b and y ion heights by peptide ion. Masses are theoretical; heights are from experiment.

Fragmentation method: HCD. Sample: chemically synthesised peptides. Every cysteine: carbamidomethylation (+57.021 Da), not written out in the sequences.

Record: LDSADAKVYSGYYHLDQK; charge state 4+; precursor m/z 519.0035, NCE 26
mz=147.113; y=3; ion=y1+
mz=229.118; y=24; ion=b2+
mz=275.171; y=20; ion=y2+
mz=316.150; y=2; ion=b3+
mz=320.674; y=3; ion=y5++
mz=351.177; y=1; ion=b7++
mz=387.187; y=1; ion=b4+
mz=390.198; y=2; ion=y3+
mz=402.206; y=3; ion=y6++
mz=425.200; y=1; ion=y10+++
mz=483.738; y=1; ion=y7++
mz=500.921; y=1; ion=y12+++
mz=502.214; y=3; ion=b5+
mz=503.282; y=5; ion=y4+
mz=512.248; y=3; ion=y8++
mz=524.600; y=16; ion=y13+++
mz=555.764; y=6; ion=y9++
mz=562.942; y=8; ion=y14+++
mz=573.251; y=1; ion=b6+
mz=586.621; y=8; ion=y15+++
mz=600.281; y=1; ion=b16+++
mz=615.632; y=100; ion=y16+++
mz=637.296; y=10; ion=y10++
mz=640.341; y=5; ion=y5+
mz=642.967; y=1; ion=b17+++
mz=653.974; y=94; ion=y17+++
mz=686.830; y=10; ion=y11++
mz=701.346; y=1; ion=b7+
mz=750.878; y=3; ion=y12++
mz=785.862; y=19; ion=b14++
mz=800.415; y=1; ion=b8+
mz=803.405; y=4; ion=y6+
mz=879.428; y=3; ion=y15++
mz=899.918; y=1; ion=b16++
mz=922.944; y=1; ion=y16++
mz=966.468; y=1; ion=y7+
mz=1023.489; y=1; ion=y8+
mz=1107.532; y=1; ion=b11+
mz=1110.521; y=2; ion=y9+
mz=1273.585; y=1; ion=y10+

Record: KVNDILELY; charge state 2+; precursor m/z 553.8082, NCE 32
mz=182.081; y=99; ion=y1+
mz=228.171; y=1; ion=b2+
mz=285.666; y=1; ion=b5++
mz=295.165; y=50; ion=y2+
mz=342.208; y=5; ion=b6++
mz=342.214; y=5; ion=b3+
mz=424.208; y=1; ion=y3+
mz=457.241; y=16; ion=b4+
mz=570.325; y=32; ion=b5+
mz=683.409; y=33; ion=b6+
mz=812.451; y=100; ion=b7+
mz=925.535; y=27; ion=b8+

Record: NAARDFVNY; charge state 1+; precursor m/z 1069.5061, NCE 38
mz=182.081; y=8; ion=y1+
mz=186.087; y=100; ion=b2+
mz=257.124; y=64; ion=b3+
mz=296.124; y=15; ion=y2+
mz=413.226; y=51; ion=b4+
mz=528.253; y=92; ion=b5+
mz=675.321; y=22; ion=b6+
mz=774.389; y=29; ion=b7+
mz=813.389; y=7; ion=y6+
mz=884.426; y=10; ion=y7+
mz=888.432; y=25; ion=b8+
mz=955.463; y=5; ion=y8+

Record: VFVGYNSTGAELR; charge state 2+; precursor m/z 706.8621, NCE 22
mz=175.119; y=5; ion=y1+
mz=247.144; y=93; ion=b2+
mz=288.203; y=9; ion=y2+
mz=346.213; y=26; ion=b3+
mz=403.234; y=11; ion=b4+
mz=417.246; y=6; ion=y3+
mz=488.283; y=4; ion=y4+
mz=505.749; y=4; ion=y9++
mz=534.259; y=3; ion=y10++
mz=545.304; y=16; ion=y5+
mz=566.297; y=15; ion=b5+
mz=583.794; y=100; ion=y11++
mz=646.352; y=15; ion=y6+
mz=657.328; y=20; ion=y12++
mz=680.340; y=8; ion=b6+
mz=733.384; y=25; ion=y7+
mz=767.372; y=3; ion=b7+
mz=847.427; y=47; ion=y8+
mz=868.420; y=2; ion=b8+
mz=925.441; y=1; ion=b9+
mz=996.479; y=2; ion=b10+
mz=1010.490; y=21; ion=y9+
mz=1067.512; y=85; ion=y10+
mz=1125.521; y=2; ion=b11+
mz=1166.580; y=41; ion=y11+
mz=1238.605; y=1; ion=b12+
mz=1313.648; y=1; ion=y12+

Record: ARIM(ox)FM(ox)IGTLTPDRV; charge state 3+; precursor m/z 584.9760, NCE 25
mz=118.086; y=2; ion=y1+
mz=228.146; y=1; ion=b2+
mz=243.637; y=16; ion=y4++
mz=274.187; y=5; ion=y2+
mz=294.161; y=8; ion=y5++
mz=318.170; y=6; ion=b5++
mz=341.230; y=1; ion=b3+
mz=350.703; y=2; ion=y6++
mz=389.214; y=2; ion=y3+
mz=391.688; y=67; ion=b6++
mz=401.227; y=1; ion=y7++
mz=429.738; y=1; ion=y8++
mz=448.230; y=14; ion=b7++
mz=476.741; y=15; ion=b8++
mz=486.267; y=100; ion=y4+
mz=488.265; y=12; ion=b4+
mz=527.265; y=29; ion=b9++
mz=583.807; y=6; ion=b10++
mz=587.315; y=88; ion=y5+
mz=634.331; y=17; ion=b11++
mz=635.333; y=24; ion=b5+
mz=700.399; y=31; ion=y6+
mz=782.369; y=35; ion=b6+
mz=801.446; y=26; ion=y7+
mz=858.468; y=28; ion=y8+
mz=895.453; y=17; ion=b7+
mz=952.474; y=9; ion=b8+
mz=971.552; y=9; ion=y9+
mz=1053.522; y=15; ion=b9+
mz=1166.606; y=3; ion=b10+

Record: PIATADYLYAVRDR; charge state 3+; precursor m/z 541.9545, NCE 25
mz=175.119; y=2; ion=y1+
mz=211.144; y=12; ion=b2+
mz=282.181; y=4; ion=b3+
mz=383.229; y=1; ion=b4+
mz=528.285; y=5; ion=y8++
mz=569.293; y=1; ion=b6+
mz=585.799; y=3; ion=y9++
mz=621.317; y=5; ion=y10++
mz=671.841; y=17; ion=y11++
mz=707.360; y=100; ion=y12++
mz=725.372; y=1; ion=b13++
mz=732.356; y=1; ion=b7+
mz=763.902; y=19; ion=y13++

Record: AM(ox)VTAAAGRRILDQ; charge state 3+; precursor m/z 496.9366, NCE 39
mz=147.076; y=39; ion=y1+
mz=219.080; y=65; ion=b2+
mz=262.103; y=16; ion=y2+
mz=318.148; y=6; ion=b3+
mz=400.741; y=2; ion=y6++
mz=464.770; y=7; ion=y8++
mz=500.288; y=23; ion=y9++
mz=535.807; y=43; ion=y10++
mz=586.331; y=100; ion=y11++
mz=614.353; y=3; ion=b12++
mz=635.865; y=95; ion=y12++
mz=644.373; y=8; ion=y5+
mz=709.383; y=4; ion=y13++

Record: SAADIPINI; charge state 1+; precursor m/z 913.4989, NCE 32
mz=159.076; y=28; ion=b2+
mz=230.114; y=13; ion=b3+
mz=246.145; y=75; ion=y2+
mz=345.140; y=92; ion=b4+
mz=359.229; y=11; ion=y3+
mz=456.282; y=100; ion=y4+
mz=458.225; y=13; ion=b5+
mz=555.277; y=10; ion=b6+
mz=569.366; y=5; ion=y5+
mz=668.361; y=2; ion=b7+